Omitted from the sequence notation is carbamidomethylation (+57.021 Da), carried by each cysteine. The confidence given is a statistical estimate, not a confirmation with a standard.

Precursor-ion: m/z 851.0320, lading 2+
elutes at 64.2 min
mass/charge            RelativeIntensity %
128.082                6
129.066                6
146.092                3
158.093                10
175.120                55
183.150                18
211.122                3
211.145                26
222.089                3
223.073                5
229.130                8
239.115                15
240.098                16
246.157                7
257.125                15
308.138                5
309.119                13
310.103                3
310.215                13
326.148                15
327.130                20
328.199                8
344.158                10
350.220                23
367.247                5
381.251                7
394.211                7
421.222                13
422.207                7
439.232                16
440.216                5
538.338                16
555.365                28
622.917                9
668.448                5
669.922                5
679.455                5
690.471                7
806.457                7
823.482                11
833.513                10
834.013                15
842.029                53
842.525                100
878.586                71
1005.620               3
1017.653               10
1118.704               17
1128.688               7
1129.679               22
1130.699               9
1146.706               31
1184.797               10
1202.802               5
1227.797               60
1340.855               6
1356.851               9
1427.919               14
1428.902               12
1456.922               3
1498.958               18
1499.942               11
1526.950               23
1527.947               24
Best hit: QQSLPLRPIIPLVAR
Confidence: 0.99
Also possible: nothing close
Modifications: none; Molecular formula: C78H137N23O19; Monoisotopic mass: 1700.0461 Da; Precursor error: +2.0 ppm; Share of listed intensity explained: 82%; Backbone bonds with an ion: 9 of 14; From protein: TBC1 domain family member 22B (TBC1D22B, Q9NU19); Taxon: Homo sapiens; Stretches of unproven order: P5-R7, P8-I9, P11-L12
Fragment annotation: y1-NH3+ at 158.093, y1+ at 175.120, LP-CO internal at 183.150, LP internal at 211.145, a2+ at 229.130, b2-H2O+ at 239.115, b2-NH3+ at 240.098, y2+ at 246.157, b2+ at 257.125, PLV internal at 310.215, b3-H2O+ at 326.148, b3-NH3+ at 327.130, y3-NH3+ at 328.199, b3+ at 344.158, PLR internal at 367.247, PLVA internal at 381.251, b4-H2O+ at 439.232, b4-NH3+ at 440.216, y5-NH3+ at 538.338, y5+ at 555.365, y11++ at 622.917, y6+ at 668.448, b12-H2O++ at 669.922, y12++ at 679.455, PLRPII internal at 690.471, b7-NH3+ at 806.457, b7+ at 823.482, p-H2O++ at 842.029, p-NH3++ at 842.525, y8+ at 878.586, y9-NH3+ at 1017.653, a10+ at 1118.704, b10-H2O+ at 1128.688, b10-NH3+ at 1129.679, b10+ at 1146.706, y11-NH3+ at 1227.797, b12+ at 1356.851, y13-NH3+ at 1427.919, a14+ at 1498.958, b14+ at 1526.950, b14+ M+1 at 1527.947

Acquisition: The biological material was derived from Homo sapiens. Enzyme used for proteolysis: trypsin. The fragments were produced by HCD.